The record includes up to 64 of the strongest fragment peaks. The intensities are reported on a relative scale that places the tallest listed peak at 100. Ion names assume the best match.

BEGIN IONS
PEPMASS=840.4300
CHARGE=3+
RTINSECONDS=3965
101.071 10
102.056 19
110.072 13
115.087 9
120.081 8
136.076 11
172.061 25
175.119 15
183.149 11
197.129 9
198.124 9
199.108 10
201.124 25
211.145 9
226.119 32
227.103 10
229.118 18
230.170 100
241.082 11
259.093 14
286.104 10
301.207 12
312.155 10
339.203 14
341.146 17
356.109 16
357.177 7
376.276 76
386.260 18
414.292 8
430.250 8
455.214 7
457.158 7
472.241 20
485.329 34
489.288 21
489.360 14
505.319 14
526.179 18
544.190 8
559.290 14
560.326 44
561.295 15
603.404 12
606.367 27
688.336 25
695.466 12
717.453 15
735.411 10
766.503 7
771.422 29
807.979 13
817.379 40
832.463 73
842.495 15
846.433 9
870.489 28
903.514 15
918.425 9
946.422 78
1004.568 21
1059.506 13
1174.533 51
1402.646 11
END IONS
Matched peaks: 102.056 [imm(E)]; 230.170 [whole tag]; 301.207 [b1+]; 376.276 [y1+]; 430.250 [b2+]; 505.319 [y2+]; 559.290 [b3+]; 606.367 [y3+]; 688.336 [b4+]; 735.411 [y4+]; 817.379 [b5+]; 832.463 [y5+]; 918.425 [a6+]; 946.422 [b6+]; 1059.506 [b7+]; 1174.533 [b8+]; 1402.646 [b10+]
Best candidate: (+229.16)-AEEEEEIDIDLTAPETEK(+229.16) - 99%
PTMs: a TMT 6/10/11-plex tag on the N-terminus and a TMT 6/10/11-plex tag on K18
Elemental formula: C102[13C]8H177N21[15N]2O43
Precursor mass error: +4.0 ppm
Backbone bonds with an ion: 14 of 17
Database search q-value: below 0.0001
Protein's organism: Mus musculus
Order not fixed by the main ion series: I9-D10, L11-A13

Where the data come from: The sample was sourced from Mus musculus. Enzymatic digestion was performed using trypsin. Mass spectrometer: Q Exactive HF.